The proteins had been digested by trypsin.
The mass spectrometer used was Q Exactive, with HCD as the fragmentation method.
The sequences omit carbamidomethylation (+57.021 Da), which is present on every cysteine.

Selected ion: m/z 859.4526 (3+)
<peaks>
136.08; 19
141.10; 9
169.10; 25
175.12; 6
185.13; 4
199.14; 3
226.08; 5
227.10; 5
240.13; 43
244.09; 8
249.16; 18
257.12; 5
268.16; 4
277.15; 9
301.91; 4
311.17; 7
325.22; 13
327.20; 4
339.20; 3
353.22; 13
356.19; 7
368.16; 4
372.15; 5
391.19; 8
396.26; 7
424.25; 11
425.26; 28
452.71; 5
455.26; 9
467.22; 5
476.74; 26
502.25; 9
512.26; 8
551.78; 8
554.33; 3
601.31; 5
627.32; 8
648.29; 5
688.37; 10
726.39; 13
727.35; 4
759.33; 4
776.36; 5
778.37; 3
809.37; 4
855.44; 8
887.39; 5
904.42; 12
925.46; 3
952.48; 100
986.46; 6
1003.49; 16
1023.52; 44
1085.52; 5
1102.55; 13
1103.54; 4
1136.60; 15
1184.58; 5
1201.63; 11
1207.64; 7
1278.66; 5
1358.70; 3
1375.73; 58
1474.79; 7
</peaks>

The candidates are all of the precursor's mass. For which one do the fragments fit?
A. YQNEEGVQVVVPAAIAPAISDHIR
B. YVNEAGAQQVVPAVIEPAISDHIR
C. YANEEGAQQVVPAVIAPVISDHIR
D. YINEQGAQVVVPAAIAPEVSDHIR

Selected: D, YINEQGAQVVVPAAIAPEVSDHIR.

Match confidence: 99%
Peak identities: 175.12 = y1, 425.26 = y3, 627.32 = y5, 726.39 = y6, 855.44 = y7, 952.48 = y8, 476.74 = y8^2, 1023.52 = y9, 512.26 = y9^2, 1136.60 = y10, 1207.64 = y11, 1278.66 = y12, 1375.73 = y13, 688.37 = y13^2, 1474.79 = y14, 277.15 = b2, 391.19 = b3, 648.29 = b5, 776.36 = b7, 904.42 = b8, 1003.49 = b9, 1102.55 = b10, 1201.63 = b11, 1358.70 = y13-NH3, 759.33 = b7-NH3, 887.39 = b8-NH3, 986.46 = b9-NH3, 1085.52 = b10-NH3, 1184.58 = b11-NH3, 249.16 = a2, 141.10 = PA-CO internal, 169.10 = PA internal, 185.13 = AI internal, 199.14 = VV internal, 226.08 = NE-H2O internal, 227.10 = PE internal, 240.13 = PAA internal, 244.09 = NE internal, 257.12 = QGA internal, 268.16 = VPA internal, 327.20 = QVV internal, 339.20 = VPAA internal, 353.22 = PAAI internal, 356.19 = GAQV internal, 372.15 = NEQ internal, 424.25 = PAAIA internal, 136.08 = Imm-Y